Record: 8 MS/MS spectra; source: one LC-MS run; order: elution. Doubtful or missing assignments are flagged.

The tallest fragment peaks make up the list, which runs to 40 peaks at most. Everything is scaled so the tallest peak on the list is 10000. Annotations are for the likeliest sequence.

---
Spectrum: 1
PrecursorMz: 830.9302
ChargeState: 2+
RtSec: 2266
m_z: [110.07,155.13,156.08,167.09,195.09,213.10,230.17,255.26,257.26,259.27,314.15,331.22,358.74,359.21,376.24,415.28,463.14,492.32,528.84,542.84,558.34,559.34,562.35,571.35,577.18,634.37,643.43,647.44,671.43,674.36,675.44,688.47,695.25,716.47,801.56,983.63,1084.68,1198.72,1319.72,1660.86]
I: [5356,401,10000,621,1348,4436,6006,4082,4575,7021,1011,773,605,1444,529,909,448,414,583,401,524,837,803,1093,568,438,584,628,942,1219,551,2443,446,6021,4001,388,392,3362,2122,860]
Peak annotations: {"156.08": "y1", "716.47": "b2", "230.17": "cleaved tag", "110.07": "imm. H", "213.10": "y2", "801.56": "a3", "1198.72": "b8", "688.47": "a2", "359.21": "b1", "195.09": "y2-18", "674.36": "b9(2+)", "571.35": "b7(2+)", "314.15": "y3", "1660.86": "parent", "562.35": "b7-18(2+)", "331.22": "a1", "577.18": "y6", "463.14": "y4", "542.84": "b6(2+)", "1084.68": "b6", "983.63": "b5"}
Leading candidate: [+229.1629]-EK[+229.1629]LPGTGGC[+45.9877]TGH
Estimated confidence: probable
Close rivals: none found
Neutral mass: 1659.846 Da

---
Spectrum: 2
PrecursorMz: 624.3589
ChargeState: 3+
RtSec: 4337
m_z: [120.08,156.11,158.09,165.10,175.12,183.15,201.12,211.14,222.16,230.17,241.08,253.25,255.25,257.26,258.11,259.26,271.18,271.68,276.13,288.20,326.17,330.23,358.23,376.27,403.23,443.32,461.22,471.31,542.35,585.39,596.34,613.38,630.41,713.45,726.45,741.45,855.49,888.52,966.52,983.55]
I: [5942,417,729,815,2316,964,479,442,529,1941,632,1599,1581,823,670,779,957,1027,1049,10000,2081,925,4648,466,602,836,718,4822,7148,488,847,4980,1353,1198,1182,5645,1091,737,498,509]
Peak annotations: {"288.20": "y2", "542.35": "b3", "120.08": "imm. F", "741.45": "b5", "471.31": "b2", "358.23": "b1", "175.12": "y1", "326.17": "internal PLD", "230.17": "cleaved tag", "713.45": "a5", "726.45": "y6", "855.49": "y7", "276.13": "internal QF", "183.15": "internal IP-28", "271.18": "y2-17", "330.23": "a1", "596.34": "y5-17", "443.32": "a2", "888.52": "b6", "158.09": "y1-17", "258.11": "internal QE", "403.23": "y3", "983.55": "y8", "966.52": "y8-17", "211.14": "internal IP"}
Leading candidate: (tmt)-QIAAQFQEIPLDLR
Estimated confidence: secure
Close rivals: none found
Modifications: a TMT 6/10/11-plex tag on the N-terminus; Formula: C82[13C]4H140N21[15N]O24; Neutral mass: 1870.055 Da

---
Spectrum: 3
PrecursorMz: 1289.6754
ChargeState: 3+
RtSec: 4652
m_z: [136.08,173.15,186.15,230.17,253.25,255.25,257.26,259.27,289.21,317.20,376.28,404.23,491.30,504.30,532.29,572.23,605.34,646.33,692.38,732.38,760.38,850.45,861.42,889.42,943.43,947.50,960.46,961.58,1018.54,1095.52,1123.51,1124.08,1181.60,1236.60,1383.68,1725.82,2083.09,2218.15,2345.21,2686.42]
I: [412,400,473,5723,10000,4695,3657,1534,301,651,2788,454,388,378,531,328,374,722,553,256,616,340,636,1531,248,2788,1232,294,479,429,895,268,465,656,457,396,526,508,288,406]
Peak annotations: {"230.17": "cleaved tag", "376.28": "y1", "947.50": "y7", "889.42": "b6", "960.46": "b7", "1123.51": "b8", "646.33": "b4", "1236.60": "b9", "317.20": "b1", "861.42": "a6", "760.38": "b5", "692.38": "y4", "532.29": "b3", "2083.09": "b14", "1018.54": "y8", "1181.60": "y9", "1383.68": "b10", "404.23": "b2", "1095.52": "a8", "136.08": "imm. Y", "2686.42": "b19", "1725.82": "b13", "491.30": "y2", "504.30": "a3", "605.34": "y3", "850.45": "y6", "572.23": "internal PGTSND", "289.21": "a1", "2345.21": "b16", "732.38": "a5", "943.43": "b7-17"}
Leading candidate: (tmt)-SSQNNEAYLFINDK(tmt)YVLLDYAPGTSNDK(tmt)
Estimated confidence: secure
Close rivals: none found
Modifications: a TMT 6/10/11-plex tag on the N-terminus, a TMT 6/10/11-plex tag on K14 and a TMT 6/10/11-plex tag on K28; Formula: C165[13C]12H271N38[15N]3O55; Source protein: Albumin-2 (P08688); Neutral mass: 3866.004 Da

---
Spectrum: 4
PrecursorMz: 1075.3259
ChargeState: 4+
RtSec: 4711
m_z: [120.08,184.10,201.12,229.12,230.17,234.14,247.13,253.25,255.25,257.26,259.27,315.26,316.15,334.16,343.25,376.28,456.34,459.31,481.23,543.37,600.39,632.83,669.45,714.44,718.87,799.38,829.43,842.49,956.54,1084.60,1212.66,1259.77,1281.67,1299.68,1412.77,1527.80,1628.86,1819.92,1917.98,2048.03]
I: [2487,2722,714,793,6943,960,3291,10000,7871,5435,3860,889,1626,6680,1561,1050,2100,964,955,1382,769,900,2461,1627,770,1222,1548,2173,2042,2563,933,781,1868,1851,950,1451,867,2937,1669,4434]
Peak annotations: {"230.17": "cleaved tag", "2048.03": "b13", "1819.92": "b11", "120.08": "imm. F", "669.45": "y4-64", "1527.80": "b9", "799.38": "b5", "376.28": "y1", "459.31": "y2-64"}
Leading candidate: (tmt)-SGYFDEK(tmt)LEEYVEIPSDSGITFNEK(tmt)PIM(ox)K(tmt)
Estimated confidence: uncertain
Close rivals: none found
Neutral mass: 4297.274 Da

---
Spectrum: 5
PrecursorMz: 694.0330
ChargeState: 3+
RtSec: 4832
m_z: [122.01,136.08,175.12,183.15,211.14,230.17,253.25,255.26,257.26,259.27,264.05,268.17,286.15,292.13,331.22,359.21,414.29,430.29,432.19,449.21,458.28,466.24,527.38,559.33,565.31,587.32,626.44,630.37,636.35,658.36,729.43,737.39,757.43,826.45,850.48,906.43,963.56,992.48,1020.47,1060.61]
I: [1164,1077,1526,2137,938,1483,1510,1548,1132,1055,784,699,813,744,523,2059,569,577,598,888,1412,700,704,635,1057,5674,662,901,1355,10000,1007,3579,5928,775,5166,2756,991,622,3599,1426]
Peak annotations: {"658.36": "b4", "757.43": "b5", "587.32": "b3", "850.48": "y7", "1020.47": "b7", "737.39": "y6", "906.43": "b6", "183.15": "internal PI-28", "359.21": "b1", "175.12": "y1", "230.17": "cleaved tag", "1060.61": "y9", "458.28": "b2", "636.35": "y5", "136.08": "imm. Y", "565.31": "y4", "729.43": "a5", "963.56": "y8", "211.14": "internal PI", "630.37": "a4", "449.21": "y3-17", "286.15": "y2-17", "264.05": "internal C[+45.9877]N", "292.13": "internal YQ", "466.24": "y3", "559.33": "a3", "992.48": "a7", "430.29": "a2", "331.22": "a1"}
Leading candidate: [+229.1629]-EVEAVC[+45.9877]NPIITAVYQR
Estimated confidence: probable
Close rivals: none found
Neutral mass: 2079.077 Da

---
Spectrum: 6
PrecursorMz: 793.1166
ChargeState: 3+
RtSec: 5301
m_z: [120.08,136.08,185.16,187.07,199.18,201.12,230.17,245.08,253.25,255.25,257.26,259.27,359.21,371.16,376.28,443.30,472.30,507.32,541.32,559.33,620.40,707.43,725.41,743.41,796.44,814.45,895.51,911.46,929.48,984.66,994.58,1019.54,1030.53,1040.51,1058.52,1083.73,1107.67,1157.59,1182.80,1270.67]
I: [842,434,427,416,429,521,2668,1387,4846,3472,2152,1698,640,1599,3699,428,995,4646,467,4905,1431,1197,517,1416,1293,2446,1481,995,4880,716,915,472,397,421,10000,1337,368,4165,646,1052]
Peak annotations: {"1058.52": "b8", "559.33": "b3", "929.48": "b7", "507.32": "y2", "1157.59": "b9", "376.28": "y1", "230.17": "cleaved tag", "814.45": "b6", "371.16": "internal PSAD", "895.51": "y6", "620.40": "y3", "743.41": "b5", "245.08": "internal DE", "796.44": "b6-18", "707.43": "y4", "1270.67": "b10", "472.30": "b2", "911.46": "b7-18", "994.58": "y7", "359.21": "b1", "201.12": "internal LS", "725.41": "b5-18", "541.32": "b3-18", "1040.51": "b8-18", "187.07": "internal AD", "1030.53": "a8", "1107.67": "y8"}
Leading candidate: (tmt)-ELSPSADEVIIVTSSLMK(tmt)
Estimated confidence: favoured
Close rivals: (tmt)-EISPSADEVIIVTSSLMK(tmt) - outside chance
Neutral mass: 2376.328 Da

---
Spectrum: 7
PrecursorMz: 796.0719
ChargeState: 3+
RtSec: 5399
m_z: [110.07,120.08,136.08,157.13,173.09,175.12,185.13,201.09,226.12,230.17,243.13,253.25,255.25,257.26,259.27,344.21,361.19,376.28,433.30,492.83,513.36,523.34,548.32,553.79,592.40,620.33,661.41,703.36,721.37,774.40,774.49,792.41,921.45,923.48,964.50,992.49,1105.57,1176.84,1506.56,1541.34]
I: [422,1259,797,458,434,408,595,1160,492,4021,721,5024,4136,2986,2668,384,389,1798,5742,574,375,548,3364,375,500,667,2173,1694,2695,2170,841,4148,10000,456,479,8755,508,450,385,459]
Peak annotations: {"921.45": "b6", "992.49": "b7", "433.30": "y2", "792.41": "b5", "230.17": "cleaved tag", "548.32": "y3", "721.37": "b4", "661.41": "y4", "774.40": "b5-18", "376.28": "y1", "703.36": "b4-18", "120.08": "imm. F", "201.09": "internal AE", "774.49": "y5", "243.13": "internal LE", "620.33": "b3", "185.13": "internal AL", "1105.57": "b8", "964.50": "a7", "157.13": "internal AL-28", "923.48": "y6", "173.09": "internal TA"}
Leading candidate: [+229.1629]-FENTAEALEAASC[+45.9877]LIDGK[+229.1629]
Estimated confidence: probable
Close rivals: none found
Neutral mass: 2385.194 Da

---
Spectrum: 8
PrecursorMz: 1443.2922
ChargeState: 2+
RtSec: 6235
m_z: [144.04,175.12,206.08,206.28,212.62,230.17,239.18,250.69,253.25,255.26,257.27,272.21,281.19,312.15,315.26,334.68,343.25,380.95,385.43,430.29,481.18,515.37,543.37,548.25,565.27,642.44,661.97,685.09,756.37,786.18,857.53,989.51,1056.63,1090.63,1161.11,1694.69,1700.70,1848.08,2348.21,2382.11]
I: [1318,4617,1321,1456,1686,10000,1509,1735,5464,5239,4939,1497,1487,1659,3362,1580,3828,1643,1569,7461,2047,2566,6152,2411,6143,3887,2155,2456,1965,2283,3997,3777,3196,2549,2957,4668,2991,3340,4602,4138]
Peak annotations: {"230.17": "cleaved tag", "430.29": "b2", "543.37": "b3", "565.27": "y4", "175.12": "y1", "857.53": "b6", "642.44": "b4", "343.25": "b1", "989.51": "y8", "315.26": "a1", "1056.63": "b8", "515.37": "a3", "548.25": "y4-17"}
Leading candidate: (tmt)-LSLVTNAQGEVVETLLPVLDNFER
Estimated confidence: probable
Close rivals: none found
Modifications: a TMT 6/10/11-plex tag on the N-terminus; Formula: C126[13C]4H214N31[15N]O41; Source protein: GrpE protein homolog (KIW84_032845, A0A9D4XVC0); Neutral mass: 2884.570 Da

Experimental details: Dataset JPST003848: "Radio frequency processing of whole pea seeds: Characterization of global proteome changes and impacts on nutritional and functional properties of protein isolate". The analysed material came from Lathyrus oleraceus subsp. oleraceus. The protease here was trypsin. The mass spectrometer was Q Exactive.